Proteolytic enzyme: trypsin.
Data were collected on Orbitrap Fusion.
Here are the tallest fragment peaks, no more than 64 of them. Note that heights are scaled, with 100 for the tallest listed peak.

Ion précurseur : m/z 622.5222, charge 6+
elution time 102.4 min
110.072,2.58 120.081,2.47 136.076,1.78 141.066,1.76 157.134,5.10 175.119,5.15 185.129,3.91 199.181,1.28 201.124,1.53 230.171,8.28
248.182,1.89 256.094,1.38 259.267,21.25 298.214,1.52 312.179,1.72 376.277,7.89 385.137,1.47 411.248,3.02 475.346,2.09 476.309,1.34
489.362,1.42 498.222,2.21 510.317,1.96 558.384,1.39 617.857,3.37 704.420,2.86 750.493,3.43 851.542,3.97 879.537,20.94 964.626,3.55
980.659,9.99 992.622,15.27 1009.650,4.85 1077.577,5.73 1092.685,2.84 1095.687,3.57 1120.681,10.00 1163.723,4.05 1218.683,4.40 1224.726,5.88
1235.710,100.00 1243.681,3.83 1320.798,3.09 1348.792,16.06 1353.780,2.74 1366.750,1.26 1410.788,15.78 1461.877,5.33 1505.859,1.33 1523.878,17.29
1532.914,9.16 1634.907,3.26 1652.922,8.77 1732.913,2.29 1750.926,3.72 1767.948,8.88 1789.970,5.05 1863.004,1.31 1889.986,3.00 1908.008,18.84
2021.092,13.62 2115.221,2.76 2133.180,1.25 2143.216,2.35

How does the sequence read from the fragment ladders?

Precursor (6+) at m/z 622.5222: neutral mass 3729.090 Da.

From a start of water plus a proton (19.018), the y ions read from the C-terminal end:
y1 175.119: +156.101 = R
y2 312.179: +137.060 = H
y3 411.248: +99.069 = V
y4 510.317: +99.069 = V
y6 980.659: +470.342 = a gap that could be K(+229.16) + L/I
y7 1095.687: +115.028 = D
y8 1224.726: +129.039 = E
y9 1353.780: +129.054 = E
y10 1410.788: +57.008 = G
y11 1523.878: +113.090 = L/I
y12 1652.922: +129.044 = E
y13 1767.948: +115.026 = D
How far from the last y ion to MH+? 1962.15 = residues left unassigned

Series: b; read from: N-terminus; start: a proton (1.007):
b2 750.493: +749.486 = a gap that could be K(+229.16) + Y, after taking off the terminal +229.16
b3 879.537: +129.044 = E
b4 992.622: +113.085 = L/I
b5 1120.681: +128.059 = Q
b6 1235.710: +115.029 = D
b7 1348.792: +113.082 = L/I
b8 1461.877: +113.085 = L/I
b9 1532.914: +71.037 = A

The complement of y 1767.948 lies 430.24 from b 1532.914: residues left unassigned

Partial sequence: [gap 749.486]ELQDLLA[gap 430.24]DELGEED[gap 470.342]VVHR. L = Leu or Ile.

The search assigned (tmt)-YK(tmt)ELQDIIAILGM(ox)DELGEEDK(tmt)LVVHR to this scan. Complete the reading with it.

749.486 = (tmt)-YK(tmt) (calculated 749.484)
430.24 = ILGM(ox) (calculated 430.225)
470.342 = K(tmt)L (calculated 470.342)
Calculated mass 3729.063 Da; observed 3729.090 Da.

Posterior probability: 90%
Peak identities: 110.072 is imm(H), 136.076 is imm(Y), 157.134 is int. IA-CO, 175.119 is y1, 185.129 is int. IA, 230.171 is cleaved tag, 298.214 is int. IIA, 312.179 is y2, 411.248 is y3, 510.317 is y4, 750.493 is b2, 851.542 is a3, 879.537 is b3, 964.626 is a4, 980.659 is y6, 992.622 is b4, 1092.685 is a5, 1095.687 is y7, 1120.681 is b5, 1218.683 is b6-NH3, 1224.726 is y8, 1235.710 is b6, 1320.798 is a7, 1348.792 is b7, 1353.780 is y9, 1410.788 is y10, 1461.877 is b8, 1505.859 is y11-H2O, 1523.878 is y11, 1532.914 is b9, 1634.907 is y12-H2O, 1652.922 is y12, 1750.926 is y13-NH3, 1767.948 is y13, 1908.008 is y15-CH4SO, 2021.092 is y16-CH4SO, 2143.216 is b15-CH4SO